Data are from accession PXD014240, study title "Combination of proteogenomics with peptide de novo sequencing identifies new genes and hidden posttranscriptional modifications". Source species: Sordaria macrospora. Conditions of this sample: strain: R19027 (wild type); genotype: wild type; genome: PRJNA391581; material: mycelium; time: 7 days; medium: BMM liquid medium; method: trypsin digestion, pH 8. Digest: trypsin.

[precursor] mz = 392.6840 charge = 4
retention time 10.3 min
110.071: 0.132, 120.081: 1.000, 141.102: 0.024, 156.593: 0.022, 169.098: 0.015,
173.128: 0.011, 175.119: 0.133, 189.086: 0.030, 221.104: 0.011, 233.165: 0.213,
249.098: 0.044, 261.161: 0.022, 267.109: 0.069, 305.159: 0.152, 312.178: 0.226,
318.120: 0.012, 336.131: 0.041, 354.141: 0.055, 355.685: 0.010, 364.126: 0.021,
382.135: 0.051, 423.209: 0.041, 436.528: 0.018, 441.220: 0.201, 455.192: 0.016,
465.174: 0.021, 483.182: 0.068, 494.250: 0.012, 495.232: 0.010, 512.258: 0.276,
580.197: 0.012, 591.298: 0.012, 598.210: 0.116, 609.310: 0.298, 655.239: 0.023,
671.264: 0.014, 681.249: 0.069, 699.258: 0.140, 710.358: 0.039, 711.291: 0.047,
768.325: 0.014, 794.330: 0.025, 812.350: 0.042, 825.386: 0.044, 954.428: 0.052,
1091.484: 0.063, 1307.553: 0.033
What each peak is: y1 175.119, y2 312.178, y2++ 156.593, y3 441.220, y4 512.258, y5 609.310, y5++ 305.159, y6 710.358, y6++ 355.685, y7 825.386, y8 954.428, y9 1091.484, y11 1307.553, y11+++ 436.528, b2 261.161, y3-H2O 423.209, y4-H2O 494.250, y4-NH3 495.232, y5-H2O 591.298, a2 233.165, PA-CO internal 141.102, PA internal 169.098, EH-H2O internal 249.098, EH internal 267.109, SEH-H2O internal 336.131, SEH internal 354.141, HED-H2O internal 364.126, HED internal 382.135, SEHE internal 483.182, imm H 110.071, imm F 120.081
Hits:
1. FLSEHEDTPAEHR, firm
Elemental formula: C67H98N20O24 | Mass error: +0.4 ppm | Matched intensity: 85% | Bonds covered: 10 of 12 | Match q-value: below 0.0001 | Protein match: Thioredoxin reductase (SMACR_01623, A0A8S9A557) | Residues: 313-325 | Neutral mass: 1566.707 Da